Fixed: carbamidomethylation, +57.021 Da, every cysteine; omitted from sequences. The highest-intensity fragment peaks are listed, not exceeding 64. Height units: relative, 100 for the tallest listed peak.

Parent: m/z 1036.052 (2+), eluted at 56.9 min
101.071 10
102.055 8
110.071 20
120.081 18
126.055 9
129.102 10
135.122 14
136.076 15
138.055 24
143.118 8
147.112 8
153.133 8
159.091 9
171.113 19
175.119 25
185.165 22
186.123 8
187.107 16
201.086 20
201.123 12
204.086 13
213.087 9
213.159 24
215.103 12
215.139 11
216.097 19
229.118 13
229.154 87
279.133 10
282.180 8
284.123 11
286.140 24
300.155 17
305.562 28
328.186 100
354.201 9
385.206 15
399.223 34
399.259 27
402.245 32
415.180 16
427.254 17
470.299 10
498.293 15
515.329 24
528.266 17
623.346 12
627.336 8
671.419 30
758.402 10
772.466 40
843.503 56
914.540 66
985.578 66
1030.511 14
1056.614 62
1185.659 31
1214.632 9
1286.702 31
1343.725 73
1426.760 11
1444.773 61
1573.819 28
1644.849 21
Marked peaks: 102.055 immonium E | 143.118 int. VA-CO | 171.113 int. VA | 175.119 y1+ | 185.165 a2+ | 187.107 int. DV-CO | 201.086 int. AE | 201.123 int. LD-CO | 213.159 b2+ | 215.103 int. DV | 229.118 int. LD | 286.140 int. DVA | 300.155 int. VAE | 328.186 b3+ | 399.223 int. LDVA | 399.259 a4+ | 402.245 y4+ | 415.180 int. DVAE | 427.254 b4+ | 470.299 a5+ | 498.293 b5+ | 515.329 y5+ | 627.336 b6+ | 671.419 y7+ | 772.466 y8+ | 843.503 y9+ | 914.540 y10+ | 985.578 y11+ | 1056.614 y12+ | 1185.659 y13+ | 1286.702 y14+ | 1343.725 y15+ | 1426.760 y16-H2O+ | 1444.773 y16+ | 1573.819 y17+ | 1644.849 y18+
Proposed peptide: VLDVAETGTEAAAATGVIGGIR, very strong, 99%
PTMs: none
Monoisotopic mass: 2070.0957 Da
Share of listed intensity explained: 71%
Bond coverage: 17 of 21
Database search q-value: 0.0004
From protein: Serine protease inhibitor A3K (Serpina3k, P07759)
Position in protein: 362-383
Species: Mus musculus
Measured neutral mass: 2070.089 Da
Cleavage: one end was not made by the enzyme
Order not shown by the fragments: V1-L2, G16-V17, G19-I21

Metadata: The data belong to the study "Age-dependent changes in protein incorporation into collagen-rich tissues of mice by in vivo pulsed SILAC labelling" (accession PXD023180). Taxonomy: Mus musculus. Sample conditions: treatment: pulsed SILAC heavy lysine diet. The digesting enzyme was trypsin. The fragments were produced by HCD.